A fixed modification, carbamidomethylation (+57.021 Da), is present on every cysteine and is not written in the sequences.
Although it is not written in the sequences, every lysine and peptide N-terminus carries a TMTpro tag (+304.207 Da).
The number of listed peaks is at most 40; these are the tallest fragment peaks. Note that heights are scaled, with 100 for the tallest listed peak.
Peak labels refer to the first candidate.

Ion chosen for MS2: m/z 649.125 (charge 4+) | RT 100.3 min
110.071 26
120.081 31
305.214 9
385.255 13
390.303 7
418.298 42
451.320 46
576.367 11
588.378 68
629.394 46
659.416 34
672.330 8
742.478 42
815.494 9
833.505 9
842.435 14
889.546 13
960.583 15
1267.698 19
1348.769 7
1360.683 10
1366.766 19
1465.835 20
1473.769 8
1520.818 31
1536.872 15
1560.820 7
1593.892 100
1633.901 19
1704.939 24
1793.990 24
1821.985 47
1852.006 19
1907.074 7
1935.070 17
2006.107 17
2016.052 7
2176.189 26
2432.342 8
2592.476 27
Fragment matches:
mz,ion
110.071,immonium H
120.081,immonium F
305.214,tag ion
390.303,a1+
418.298,b1+
451.320,y1+
588.378,y2+
629.394,b3+
659.416,y3+
742.478,b4+
889.546,b5+
960.583,b6+
1267.698,b9+
1366.766,b10+
1465.835,b11+
1520.818,y12+
1536.872,b12+
1593.892,b13+
1633.901,y13+
1704.939,y14+
1793.990,a15+
1821.985,b15+
1852.006,y15+
1907.074,a16+
1935.070,b16+
2006.107,b17+
2176.189,y18+
Proposed peptide: IPNIFAIGDVVAGPMLAHK with a sodium ion in place of a proton (+21.982 Da); the site is not settled, probability 0.90

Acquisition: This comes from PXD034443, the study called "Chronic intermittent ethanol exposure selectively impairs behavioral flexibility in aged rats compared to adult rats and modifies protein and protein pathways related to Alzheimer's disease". Sample: Rattus norvegicus. Experimental condition: material: hippocampus; time: aged (70 weeks old at start); tmt mix: ethanol gavage and water gavage rats; fraction: 2. The protease here was trypsin. Tandem mass spectra were obtained on Q Exactive HF.